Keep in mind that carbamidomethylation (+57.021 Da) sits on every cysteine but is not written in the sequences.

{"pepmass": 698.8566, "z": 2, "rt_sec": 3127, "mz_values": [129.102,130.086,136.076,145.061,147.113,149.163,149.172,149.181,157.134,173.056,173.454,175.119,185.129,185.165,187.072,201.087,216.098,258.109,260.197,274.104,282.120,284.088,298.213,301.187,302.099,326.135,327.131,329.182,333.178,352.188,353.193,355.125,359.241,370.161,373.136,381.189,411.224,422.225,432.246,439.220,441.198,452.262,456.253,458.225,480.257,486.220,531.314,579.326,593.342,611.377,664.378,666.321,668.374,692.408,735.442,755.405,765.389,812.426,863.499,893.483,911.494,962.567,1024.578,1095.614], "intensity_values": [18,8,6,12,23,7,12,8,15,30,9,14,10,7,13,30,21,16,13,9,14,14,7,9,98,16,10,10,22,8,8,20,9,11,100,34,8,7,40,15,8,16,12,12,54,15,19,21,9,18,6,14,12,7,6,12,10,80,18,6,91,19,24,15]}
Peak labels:
- y1, 147.11
- y3, 333.18
- y4, 432.25
- y5, 531.31
- y6, 668.37
- y7, 755.41
- y8, 812.43
- y9, 911.49
- y9++, 456.25
- y10, 1024.58
- y11, 1095.61
- b2, 173.06
- b3, 302.10
- b4, 373.14
- b5, 486.22
- y1-H2O, 129.10
- y1-NH3, 130.09
- y9-H2O, 893.48
- b3-H2O, 284.09
- b4-H2O, 355.13
- a2, 145.06
- a3, 274.10
- a5, 458.23
- int(AI-CO), 157.13
- int(AI), 185.13
- int(GE), 187.07
- int(EA), 201.09
- int(GEA), 258.11
- int(GSH), 282.12
- int(VGSH), 381.19
Putative peptide: DGEAIVGSHVVGEK
Confidence: 99%
Mods: none | Molecular formula: C59H97N17O22 | Share of listed intensity explained: 66% | Cleavages seen: 11 of 13 | Species: Fusobacterium nucleatum | Order taken from the database: D1-G2, G12-E13

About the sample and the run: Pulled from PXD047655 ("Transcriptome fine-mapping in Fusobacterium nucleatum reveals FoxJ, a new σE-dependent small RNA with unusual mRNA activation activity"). The biological material was derived from Fusobacterium nucleatum subsp. nucleatum ATCC 23726. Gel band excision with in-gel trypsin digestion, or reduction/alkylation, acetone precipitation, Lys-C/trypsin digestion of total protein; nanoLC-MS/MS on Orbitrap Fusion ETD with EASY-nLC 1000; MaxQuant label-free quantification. Experimental condition: strain: ATCC 23726; material: cells; genome: NZ_CP028109.1. The protease used was trypsin. MS/MS on Orbitrap Fusion, fragmentation by HCD.